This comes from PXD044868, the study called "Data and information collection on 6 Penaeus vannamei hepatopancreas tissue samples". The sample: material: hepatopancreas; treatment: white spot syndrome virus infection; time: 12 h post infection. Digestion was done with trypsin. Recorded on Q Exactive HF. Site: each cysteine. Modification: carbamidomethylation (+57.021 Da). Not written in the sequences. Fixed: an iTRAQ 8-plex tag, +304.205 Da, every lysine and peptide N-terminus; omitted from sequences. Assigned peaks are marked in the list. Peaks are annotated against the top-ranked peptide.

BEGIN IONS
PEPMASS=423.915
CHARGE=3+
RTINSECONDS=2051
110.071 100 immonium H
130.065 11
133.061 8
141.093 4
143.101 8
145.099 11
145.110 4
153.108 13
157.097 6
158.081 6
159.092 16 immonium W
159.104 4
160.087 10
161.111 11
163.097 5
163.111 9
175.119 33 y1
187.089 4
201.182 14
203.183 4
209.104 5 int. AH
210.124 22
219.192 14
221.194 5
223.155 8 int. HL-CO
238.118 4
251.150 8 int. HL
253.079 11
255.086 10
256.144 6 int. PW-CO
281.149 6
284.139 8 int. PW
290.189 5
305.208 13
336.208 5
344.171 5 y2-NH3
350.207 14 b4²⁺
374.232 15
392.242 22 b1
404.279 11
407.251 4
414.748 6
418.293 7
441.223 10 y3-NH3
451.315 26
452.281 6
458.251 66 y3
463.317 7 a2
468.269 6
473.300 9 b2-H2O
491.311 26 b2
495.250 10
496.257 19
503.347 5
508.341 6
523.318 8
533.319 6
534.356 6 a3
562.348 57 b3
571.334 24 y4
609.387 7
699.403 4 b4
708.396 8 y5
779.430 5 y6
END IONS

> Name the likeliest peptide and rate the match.
SVAHLPWR
Probability: 0.99